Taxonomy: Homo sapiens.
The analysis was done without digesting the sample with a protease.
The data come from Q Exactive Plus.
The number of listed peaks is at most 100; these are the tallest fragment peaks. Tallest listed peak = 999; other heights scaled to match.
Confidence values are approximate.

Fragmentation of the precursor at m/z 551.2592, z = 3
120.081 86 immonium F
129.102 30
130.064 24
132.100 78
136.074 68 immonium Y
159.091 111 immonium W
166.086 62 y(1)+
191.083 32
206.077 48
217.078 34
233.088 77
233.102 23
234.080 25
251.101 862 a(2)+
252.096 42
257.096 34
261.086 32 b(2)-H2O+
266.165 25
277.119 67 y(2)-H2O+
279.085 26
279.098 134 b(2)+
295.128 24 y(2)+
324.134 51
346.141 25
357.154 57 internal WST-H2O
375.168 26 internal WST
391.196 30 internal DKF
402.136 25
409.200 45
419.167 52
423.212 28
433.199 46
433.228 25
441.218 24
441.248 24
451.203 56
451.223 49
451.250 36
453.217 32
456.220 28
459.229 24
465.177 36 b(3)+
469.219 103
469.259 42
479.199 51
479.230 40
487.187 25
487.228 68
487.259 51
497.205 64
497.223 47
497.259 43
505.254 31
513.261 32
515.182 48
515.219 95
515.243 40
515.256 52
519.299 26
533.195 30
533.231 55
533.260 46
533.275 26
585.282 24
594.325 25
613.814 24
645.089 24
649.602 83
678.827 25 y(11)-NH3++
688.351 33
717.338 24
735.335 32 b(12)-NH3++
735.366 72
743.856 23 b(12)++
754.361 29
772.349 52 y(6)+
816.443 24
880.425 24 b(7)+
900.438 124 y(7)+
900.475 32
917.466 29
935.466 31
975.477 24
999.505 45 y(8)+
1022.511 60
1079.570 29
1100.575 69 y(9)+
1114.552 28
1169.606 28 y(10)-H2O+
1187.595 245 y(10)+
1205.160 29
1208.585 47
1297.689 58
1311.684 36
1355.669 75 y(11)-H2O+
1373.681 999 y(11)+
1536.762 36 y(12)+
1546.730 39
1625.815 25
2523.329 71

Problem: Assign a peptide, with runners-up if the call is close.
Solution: DYWSTVKDKFSEF (confidence 0.99)

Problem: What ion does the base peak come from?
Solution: That's y(11)+ at m/z 1373.681, in other words the last 11 residues (WSTVKDKFSEF), charge 1+.

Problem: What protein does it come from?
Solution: Apolipoprotein C-III (APOC3, P02656), residues 72 to 84.

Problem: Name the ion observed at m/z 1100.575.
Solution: Ion: y(9)+. m/z: 1100.575. Corresponds to the last 9 residues (TVKDKFSEF), charge 1+.